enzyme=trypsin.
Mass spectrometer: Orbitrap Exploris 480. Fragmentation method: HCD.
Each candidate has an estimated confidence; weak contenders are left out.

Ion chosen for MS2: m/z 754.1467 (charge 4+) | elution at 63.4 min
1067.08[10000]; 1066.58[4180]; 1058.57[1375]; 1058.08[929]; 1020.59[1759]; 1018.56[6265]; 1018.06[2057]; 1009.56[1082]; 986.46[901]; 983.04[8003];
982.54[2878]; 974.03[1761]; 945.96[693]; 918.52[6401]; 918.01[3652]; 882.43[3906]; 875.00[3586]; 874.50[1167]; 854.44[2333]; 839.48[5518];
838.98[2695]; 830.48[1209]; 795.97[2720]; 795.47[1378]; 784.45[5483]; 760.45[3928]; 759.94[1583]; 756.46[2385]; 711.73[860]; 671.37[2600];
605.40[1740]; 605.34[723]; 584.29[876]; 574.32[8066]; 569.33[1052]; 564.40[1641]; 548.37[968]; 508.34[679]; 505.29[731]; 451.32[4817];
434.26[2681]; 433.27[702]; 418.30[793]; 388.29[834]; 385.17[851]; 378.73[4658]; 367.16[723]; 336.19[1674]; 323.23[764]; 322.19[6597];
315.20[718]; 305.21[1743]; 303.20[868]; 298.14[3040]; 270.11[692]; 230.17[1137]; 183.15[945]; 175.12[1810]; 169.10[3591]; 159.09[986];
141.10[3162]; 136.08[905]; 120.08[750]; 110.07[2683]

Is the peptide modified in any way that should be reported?
Yes, this peptide carries a TMTpro tag on the N-terminus and phosphorylation on S3.

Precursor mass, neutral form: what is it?
Result 3012.558 Da; calc: (m/z − 1.00728) × 4.

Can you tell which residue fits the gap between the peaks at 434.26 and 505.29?
A difference of 71.03 is observed; it matches alanine (A), residue mass 71.04.

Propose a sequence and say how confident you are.
(+304.21)-EAS(+79.97)PLPAESASAGATLRPLLLSGHGAR (confidence 90%)

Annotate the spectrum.
Imm-H 110.07
y1 175.12
internal-PAE 298.14
whole tag 305.21
internal-PAES 385.17
b1 434.26
b2 505.29
b3-H3PO4 574.32
y6 584.29
b4-H3PO4 671.37
y15 2+ 759.94
b5-H3PO4 784.45
y16 2+ 795.47
y17-NH3 2+ 830.48
y17 2+ 838.98
a5 854.44
y18 2+ 874.50
b5 882.43
y19 2+ 918.01
y19 2+ isotope 918.52
y20-NH3 2+ 974.03
y20 2+ 982.54
y21 2+ 1018.06
y10 1020.59
y22-NH3 2+ 1058.08
y22-NH3 2+ isotope 1058.57
y22 2+ 1066.58
y22 2+ isotope 1067.08

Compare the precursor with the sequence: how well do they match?
Since the calculated m/z is 754.1502, the error works out to -4.7 ppm.